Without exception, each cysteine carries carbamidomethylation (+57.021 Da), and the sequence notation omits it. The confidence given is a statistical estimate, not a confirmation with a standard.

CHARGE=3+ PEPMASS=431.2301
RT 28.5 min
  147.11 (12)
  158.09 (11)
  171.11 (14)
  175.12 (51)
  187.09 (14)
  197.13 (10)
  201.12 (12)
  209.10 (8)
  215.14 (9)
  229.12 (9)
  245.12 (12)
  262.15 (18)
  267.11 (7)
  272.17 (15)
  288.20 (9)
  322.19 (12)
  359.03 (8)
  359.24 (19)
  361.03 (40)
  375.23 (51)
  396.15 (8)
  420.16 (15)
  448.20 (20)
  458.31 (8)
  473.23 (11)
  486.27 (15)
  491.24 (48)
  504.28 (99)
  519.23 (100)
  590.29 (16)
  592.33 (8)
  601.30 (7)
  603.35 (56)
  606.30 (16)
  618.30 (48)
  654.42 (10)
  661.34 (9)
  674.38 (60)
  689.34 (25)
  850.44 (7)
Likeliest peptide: AHD(-18.01)GGVVAVELSR [85%]
Chemical formula: C55H90N18O18; Precursor mass error: +0.3 ppm; Backbone bonds with an ion: 9 of 12; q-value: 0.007; Precursor neutral mass: 1290.668 Da; Order taken from the database: A1-H2, D3-G5
Identified fragments: 519.23 (b6), 504.28 (y4), 674.38 (y6), 603.35 (y5), 175.12 (y1), 375.23 (y3), 618.30 (b7), 491.24 (a6), 689.34 (b8), 262.15 (y2), 486.27 (y4-H2O), 420.16 (b5), 171.11 (VA internal), 201.12 (LS internal), 245.12 (y2-NH3), 158.09 (y1-NH3), 661.34 (a8), 229.12 (VE internal), 209.10 (b2)

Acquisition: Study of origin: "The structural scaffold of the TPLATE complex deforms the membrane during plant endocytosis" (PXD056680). The sample derives from Arabidopsis thaliana. For digestion, trypsin was used.